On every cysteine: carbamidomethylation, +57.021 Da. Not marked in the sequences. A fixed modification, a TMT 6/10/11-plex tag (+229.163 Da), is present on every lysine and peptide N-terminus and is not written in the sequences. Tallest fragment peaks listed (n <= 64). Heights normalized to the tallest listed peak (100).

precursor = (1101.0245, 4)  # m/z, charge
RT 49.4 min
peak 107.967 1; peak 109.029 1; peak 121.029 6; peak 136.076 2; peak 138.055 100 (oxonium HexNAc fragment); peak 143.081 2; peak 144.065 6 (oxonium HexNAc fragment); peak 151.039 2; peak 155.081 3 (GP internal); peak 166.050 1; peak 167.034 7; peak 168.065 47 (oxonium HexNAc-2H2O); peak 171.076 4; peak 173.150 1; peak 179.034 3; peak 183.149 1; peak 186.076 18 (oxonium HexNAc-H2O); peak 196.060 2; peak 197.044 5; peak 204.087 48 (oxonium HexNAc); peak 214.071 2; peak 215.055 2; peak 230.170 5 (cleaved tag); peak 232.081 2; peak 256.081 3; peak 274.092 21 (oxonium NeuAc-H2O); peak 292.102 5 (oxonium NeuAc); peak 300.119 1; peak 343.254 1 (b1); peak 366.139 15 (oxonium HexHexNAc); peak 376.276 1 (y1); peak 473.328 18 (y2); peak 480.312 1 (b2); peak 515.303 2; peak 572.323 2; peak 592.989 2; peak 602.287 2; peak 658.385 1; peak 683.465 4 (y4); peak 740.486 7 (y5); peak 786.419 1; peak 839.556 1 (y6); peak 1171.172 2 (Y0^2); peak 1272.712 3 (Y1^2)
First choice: LHINHNNLTESVGPLPK carrying about 2060 Da of N-glycan of unsettled composition (good, 90%)
Measured neutral mass: 4400.069 Da

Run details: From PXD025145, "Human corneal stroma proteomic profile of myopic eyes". The sample material stems from Homo sapiens. Recorded for this sample: run type: fraction series; material: corneal stroma tissue (surgical lenticule); clinical group: myopia; tmt channels: low myopia (3 pools) and high myopia (3 pools); fraction: fraction 11. enzyme=trypsin. How were the spectra acquired? On Q Exactive, using HCD.